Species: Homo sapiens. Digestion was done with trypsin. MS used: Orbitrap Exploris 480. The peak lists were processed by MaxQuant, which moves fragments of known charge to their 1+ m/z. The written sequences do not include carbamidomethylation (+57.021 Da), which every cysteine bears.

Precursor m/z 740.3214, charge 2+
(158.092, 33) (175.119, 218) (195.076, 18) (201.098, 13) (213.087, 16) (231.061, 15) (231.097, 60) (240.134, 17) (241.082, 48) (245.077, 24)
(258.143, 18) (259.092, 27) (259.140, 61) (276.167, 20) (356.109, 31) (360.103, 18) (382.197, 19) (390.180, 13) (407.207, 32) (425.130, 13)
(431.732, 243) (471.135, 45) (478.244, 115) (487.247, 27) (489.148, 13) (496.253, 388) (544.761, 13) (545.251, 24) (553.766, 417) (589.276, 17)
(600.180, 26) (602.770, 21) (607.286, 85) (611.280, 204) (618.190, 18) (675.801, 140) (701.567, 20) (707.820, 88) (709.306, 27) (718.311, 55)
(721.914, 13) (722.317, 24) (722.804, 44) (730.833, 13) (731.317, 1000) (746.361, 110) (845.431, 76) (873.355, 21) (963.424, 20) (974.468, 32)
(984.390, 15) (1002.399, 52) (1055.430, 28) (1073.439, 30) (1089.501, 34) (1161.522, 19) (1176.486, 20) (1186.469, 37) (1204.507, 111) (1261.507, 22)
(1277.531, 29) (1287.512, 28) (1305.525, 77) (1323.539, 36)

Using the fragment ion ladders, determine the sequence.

The precursor has m/z 740.3214 and charge 2+, which gives a neutral mass of 1478.628 Da.

y ladder (C-terminus first), start = water + proton (19.018):
y1 175.119: +156.101 = R
y2 276.167: +101.048 = T
y3 407.207: +131.040 = M
y4 478.244: +71.037 = A
y5 607.286: +129.042 = E
Taking the last y ion from MH+ leaves 872.35 = a gap, left open

b series, N-terminal end first, starting from the mass of a proton (1.007):
b2 259.092: +258.085 = a gap consistent with E + E
b4 489.148: +230.056 = a gap consistent with D + D
b5 618.190: +129.042 = E
b7 873.355: +255.165 = a gap that may be R + V (this step gives no order)
b8 1002.399: +129.044 = E
b9 1073.439: +71.040 = A
b11 1305.525: +232.086 = a gap that may be M + T (this step gives no order)
Delta mass, final b ion to full peptide (MH+ minus water): 156.10 = R

Putting the steps together: <258.085><230.056>E<255.165>EAMTR. This is not a full sequence.

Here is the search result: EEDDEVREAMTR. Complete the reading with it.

EE weighs 258.085, for the gap of 258.085.
DD weighs 230.054, for the gap of 230.056.
VR weighs 255.170, for the gap of 255.165.
The whole peptide comes to 1478.631 Da, against 1478.628 measured.

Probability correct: 99%
Annotation:
y1: 175.119
y2: 276.167
y3: 407.207
y4: 478.244
y5: 607.286
y6++: 382.197
y7++: 431.732
y8++: 496.253
y9++: 553.766
y10++: 611.280
y11++: 675.801
b2: 259.092
b4: 489.148
b5: 618.190
b7: 873.355
b8: 1002.399
b9: 1073.439
b11: 1305.525
y1-NH3: 158.092
y2-NH3: 259.140
y3-NH3: 390.180
y5-H2O: 589.276
y6-NH3: 746.361
y7-NH3: 845.431
y8-NH3: 974.468
y8-H2O++: 487.247
y9-NH3: 1089.501
y9-H2O++: 544.761
y9-NH3++: 545.251
y10-NH3++: 602.770
b2-H2O: 241.082
b3-H2O: 356.109
b4-H2O: 471.135
b5-H2O: 600.180
b8-H2O: 984.390
b9-H2O: 1055.430
b10-H2O: 1186.469
b11-H2O: 1287.512
a2: 231.097
a11: 1277.531
parent-H2O++: 731.317
internal DD: 231.061
internal ED: 245.077
internal EDD: 360.103